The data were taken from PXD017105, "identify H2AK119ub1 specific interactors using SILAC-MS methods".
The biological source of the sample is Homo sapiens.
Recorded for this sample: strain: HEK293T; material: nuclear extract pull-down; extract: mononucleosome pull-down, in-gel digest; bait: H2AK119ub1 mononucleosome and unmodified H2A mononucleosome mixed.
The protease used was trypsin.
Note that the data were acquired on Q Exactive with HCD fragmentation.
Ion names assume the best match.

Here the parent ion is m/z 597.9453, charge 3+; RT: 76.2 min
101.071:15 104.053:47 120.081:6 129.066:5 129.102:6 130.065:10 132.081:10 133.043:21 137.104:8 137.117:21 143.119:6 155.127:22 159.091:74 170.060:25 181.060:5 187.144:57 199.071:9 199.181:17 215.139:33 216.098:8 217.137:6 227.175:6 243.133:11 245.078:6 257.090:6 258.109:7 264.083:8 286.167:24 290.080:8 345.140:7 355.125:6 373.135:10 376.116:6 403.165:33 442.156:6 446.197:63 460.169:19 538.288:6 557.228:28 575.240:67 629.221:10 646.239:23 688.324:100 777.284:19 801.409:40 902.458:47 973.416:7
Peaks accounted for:
- 101.071: Imm-Q
- 104.053: Imm-M
- 133.043: Imm-C(cam)
- 137.117: y(1)-H2O
- 155.127: y(1)
- 159.091: Imm-W
- 187.144: internal LT-CO
- 199.181: internal LL-CO
- 215.139: internal LT
- 216.098: internal SQ
- 227.175: internal LL
- 243.133: internal LE
- 245.078: internal ED
- 258.109: internal QE
- 286.167: y(2)
- 290.080: internal EC[+57.0215]
- 345.140: internal SQE
- 355.125: internal QED-H2O
- 373.135: internal QED
- 376.116: internal EDM
- 403.165: internal LEC[+57.0215]
- 446.197: y(3)
- 460.169: internal SQED
- 557.228: y(4)-H2O
- 575.240: y(4)
- 629.221: b(5)-NH3
- 646.239: b(5)
- 688.324: y(5)
- 777.284: b(6)
- 801.409: y(6)
- 902.458: y(7)
- 973.416: b(8)-H2O
Hits: {"WSQEDMLTLLEC[+57.0215]MK[+8.0142]": 0.99}
Modified residues: carbamidomethylation on C12 and a heavy SILAC label on K14; Precursor mass error: +0.4 ppm; Explained intensity: 87%; Cleavages seen: 9 of 13; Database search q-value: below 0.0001; Protein match: Nucleolar transcription factor 1 (UBTF, P17480); Species: Homo sapiens; Measured neutral mass: 1790.814 Da; Residues the ladder does not order: W1-D5